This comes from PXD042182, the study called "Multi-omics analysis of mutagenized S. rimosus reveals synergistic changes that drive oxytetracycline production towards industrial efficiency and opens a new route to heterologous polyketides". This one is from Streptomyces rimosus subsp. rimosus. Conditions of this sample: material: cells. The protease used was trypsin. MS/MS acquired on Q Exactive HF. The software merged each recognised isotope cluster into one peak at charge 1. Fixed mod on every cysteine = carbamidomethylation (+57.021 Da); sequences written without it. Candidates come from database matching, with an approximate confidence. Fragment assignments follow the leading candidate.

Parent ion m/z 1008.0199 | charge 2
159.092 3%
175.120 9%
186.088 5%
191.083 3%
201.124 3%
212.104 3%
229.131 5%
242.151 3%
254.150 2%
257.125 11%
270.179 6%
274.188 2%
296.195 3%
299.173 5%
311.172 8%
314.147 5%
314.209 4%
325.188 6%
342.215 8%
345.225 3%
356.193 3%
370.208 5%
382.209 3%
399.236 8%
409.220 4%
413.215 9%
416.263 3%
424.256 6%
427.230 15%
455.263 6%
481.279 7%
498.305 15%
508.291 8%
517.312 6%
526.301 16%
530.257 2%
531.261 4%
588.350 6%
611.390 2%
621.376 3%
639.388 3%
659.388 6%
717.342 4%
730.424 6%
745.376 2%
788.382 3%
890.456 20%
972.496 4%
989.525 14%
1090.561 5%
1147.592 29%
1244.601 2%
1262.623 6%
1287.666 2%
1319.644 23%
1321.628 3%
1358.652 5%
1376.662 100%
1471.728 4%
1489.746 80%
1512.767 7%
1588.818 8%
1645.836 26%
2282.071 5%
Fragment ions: 175.120 (y1); 186.088 (b3); 201.124 (int. TV); 229.131 (a4); 242.151 (int. GAL); 257.125 (b4); 274.188 (y2); 299.173 (int. GGAL); 342.215 (a5); 345.225 (y3); 370.208 (b5); 399.236 (y4-NH3); 409.220 (b6-H2O); 416.263 (y4); 427.230 (b6); 498.305 (a7); 508.291 (b7-H2O); 517.312 (y5); 526.301 (b7); 588.350 (y6); 611.390 (a8); 621.376 (b8-H2O); 639.388 (b8); 659.388 (y7); 730.424 (y8); 745.376 (y16++); 890.456 (y9); 972.496 (y22++); 989.525 (y10); 1090.561 (y11); 1147.592 (y12); 1244.601 (y13-H2O); 1262.623 (y13); 1319.644 (y14); 1358.652 (y15-H2O); 1376.662 (y15); 1471.728 (y16-H2O); 1489.746 (y16); 1588.818 (y17); 1645.836 (y18)
Best hit: AGGALGVLGGDGTVCAAATAAVR (firm)
Modified residues: only the fixed ones | Error: -0.7 ppm | Explained intensity: 82% | Source protein: Lipid kinase BmrU (bmrU, A0ABY3YV39) | Location: 277-299 | Observed mass: 2014.025 Da | Residues whose order the peaks leave open: none